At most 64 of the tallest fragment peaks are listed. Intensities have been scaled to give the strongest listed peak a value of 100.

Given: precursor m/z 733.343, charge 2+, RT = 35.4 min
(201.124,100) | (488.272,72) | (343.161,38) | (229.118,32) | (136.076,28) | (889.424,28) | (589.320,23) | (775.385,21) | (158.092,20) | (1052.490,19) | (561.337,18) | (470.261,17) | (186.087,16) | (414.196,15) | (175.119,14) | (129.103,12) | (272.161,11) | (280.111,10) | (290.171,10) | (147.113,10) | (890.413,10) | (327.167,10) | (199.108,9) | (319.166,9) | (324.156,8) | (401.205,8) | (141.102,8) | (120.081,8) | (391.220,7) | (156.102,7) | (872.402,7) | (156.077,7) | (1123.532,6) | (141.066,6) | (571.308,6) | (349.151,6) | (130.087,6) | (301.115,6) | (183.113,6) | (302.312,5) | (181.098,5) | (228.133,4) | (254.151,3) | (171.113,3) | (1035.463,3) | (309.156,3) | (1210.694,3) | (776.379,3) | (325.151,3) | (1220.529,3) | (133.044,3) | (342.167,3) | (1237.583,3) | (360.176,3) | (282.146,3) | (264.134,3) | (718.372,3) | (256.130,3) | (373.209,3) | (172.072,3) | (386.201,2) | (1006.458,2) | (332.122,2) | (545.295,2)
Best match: DINAYNGETPTE(+14.02)K, 90%
Share of listed intensity explained: 78%; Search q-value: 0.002; From protein: Peroxiredoxin-6 (Prdx6, O08709); Protein's organism: Mus musculus; Stretches of unproven order: D1-I2, G7-E8
Marked peaks:
201.124,a2
488.272,y4
343.161,b3
229.118,b2
136.076,immonium Y
889.424,y8
589.320,y5
775.385,y7
158.092,int. NA-CO
1052.490,y9
470.261,y4-H2O
186.087,int. NA
414.196,b4
129.103,y1-H2O
272.161,y2-H2O
290.171,y2
147.113,y1
199.108,int. TP
324.156,int. PTE(+14.02)-H2O
391.220,y3
872.402,y8-NH3
1123.532,y10
571.308,y5-H2O
349.151,int. NAY
130.087,y1-NH3
301.115,int. NGE
181.098,int. TP-H2O
228.133,int. IN
171.113,int. TP-CO
1035.463,y9-NH3
325.151,b3-H2O
342.167,int. PTE(+14.02)
1237.583,y11
373.209,y3-H2O
172.072,int. NG
386.201,a4

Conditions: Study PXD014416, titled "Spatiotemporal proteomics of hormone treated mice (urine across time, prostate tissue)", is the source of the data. Sample source (organism): Mus musculus. Proteins were digested with trypsin. Precursors were fragmented using HCD; instrument: Q Exactive.